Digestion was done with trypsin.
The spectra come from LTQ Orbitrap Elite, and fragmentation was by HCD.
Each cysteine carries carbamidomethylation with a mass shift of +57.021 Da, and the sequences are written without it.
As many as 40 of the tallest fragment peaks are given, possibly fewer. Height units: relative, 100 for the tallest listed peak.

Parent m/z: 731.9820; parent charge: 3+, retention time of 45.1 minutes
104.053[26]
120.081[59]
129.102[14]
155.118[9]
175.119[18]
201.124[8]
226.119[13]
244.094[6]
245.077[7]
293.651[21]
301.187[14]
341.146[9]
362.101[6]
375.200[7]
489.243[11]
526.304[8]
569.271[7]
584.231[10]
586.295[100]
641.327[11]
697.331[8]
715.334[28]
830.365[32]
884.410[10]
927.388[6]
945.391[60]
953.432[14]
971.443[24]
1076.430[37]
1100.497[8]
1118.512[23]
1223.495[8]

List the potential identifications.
{"KTAPQDQDSFMDDEPNAER": "firm"}

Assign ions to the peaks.
| m/z | ion |
|---|---|
| 104.053 | imm. M |
| 120.081 | imm. F |
| 175.119 | y1 |
| 226.119 | int. PQ |
| 244.094 | int. QD |
| 245.077 | int. DE |
| 293.651 | y5^2+ |
| 301.187 | b3 |
| 341.146 | int. PQD |
| 362.101 | int. MDD |
| 375.200 | y3 |
| 489.243 | y4 |
| 526.304 | b5 |
| 569.271 | y5-NH3 |
| 584.231 | int. PQDQD |
| 586.295 | y5 |
| 641.327 | b6 |
| 697.331 | y6-H2O |
| 715.334 | y6 |
| 830.365 | y7 |
| 884.410 | b8 |
| 927.388 | y8-H2O |
| 945.391 | y8 |
| 953.432 | b9-H2O |
| 971.443 | b9 |
| 1076.430 | y9 |
| 1100.497 | b10-H2O |
| 1118.512 | b10 |
| 1223.495 | y10 |

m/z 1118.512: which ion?
The peak at m/z 1118.512 belongs to b10, i.e. the first 10 residues (KTAPQDQDSF), charge 1+.

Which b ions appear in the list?
b3, b5, b6, b8, b9 and b10.